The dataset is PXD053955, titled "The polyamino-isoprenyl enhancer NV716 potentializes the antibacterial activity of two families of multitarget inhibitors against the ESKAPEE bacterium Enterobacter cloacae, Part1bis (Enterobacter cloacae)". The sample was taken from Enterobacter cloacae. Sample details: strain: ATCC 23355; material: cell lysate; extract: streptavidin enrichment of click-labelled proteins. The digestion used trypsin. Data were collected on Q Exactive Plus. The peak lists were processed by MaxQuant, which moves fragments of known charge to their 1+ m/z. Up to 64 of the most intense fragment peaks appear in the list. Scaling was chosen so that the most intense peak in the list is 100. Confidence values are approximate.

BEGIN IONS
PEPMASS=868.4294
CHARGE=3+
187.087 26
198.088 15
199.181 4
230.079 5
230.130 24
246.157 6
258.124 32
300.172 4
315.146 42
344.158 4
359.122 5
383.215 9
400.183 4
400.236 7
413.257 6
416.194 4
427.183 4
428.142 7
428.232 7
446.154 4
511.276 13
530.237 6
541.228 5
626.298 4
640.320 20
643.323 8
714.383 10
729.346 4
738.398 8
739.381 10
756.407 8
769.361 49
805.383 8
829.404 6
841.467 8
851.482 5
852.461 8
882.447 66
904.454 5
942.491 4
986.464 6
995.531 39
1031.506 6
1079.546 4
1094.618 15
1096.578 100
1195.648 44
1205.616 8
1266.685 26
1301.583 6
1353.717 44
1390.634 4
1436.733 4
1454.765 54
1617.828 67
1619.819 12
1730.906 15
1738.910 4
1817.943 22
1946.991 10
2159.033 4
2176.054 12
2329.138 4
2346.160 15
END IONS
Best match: AWGLNDESIYTSAVTLLEEQHAR, 0.99
Monoisotopic mass: 2602.2663 Da; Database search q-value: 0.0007; Protein: Gfo/Idh/MocA family oxidoreductase (HWQ14_13500, A0A7H8UFD8); Organism: Enterobacter cloacae; Measured neutral mass: 2602.266 Da
Fragment ions: 230.079 is ND internal; 230.130 is a2; 246.157 is y2; 258.124 is b2; 315.146 is b3; 359.122 is NDE internal; 383.215 is y3; 400.183 is GLND internal; 400.236 is a4; 428.232 is b4; 446.154 is NDES internal; 511.276 is y4; 640.320 is y5; 769.361 is y6; 882.447 is y7; 986.464 is b9; 995.531 is y8; 1031.506 is y18^2; 1079.546 is y9-17; 1096.578 is y9; 1195.648 is y10; 1266.685 is y11; 1353.717 is y12; 1390.634 is b13-18; 1454.765 is y13; 1617.828 is y14; 1730.906 is y15; 1817.943 is y16; 1946.991 is y17; 2159.033 is y19-17; 2176.054 is y19; 2329.138 is y21-17; 2346.160 is y21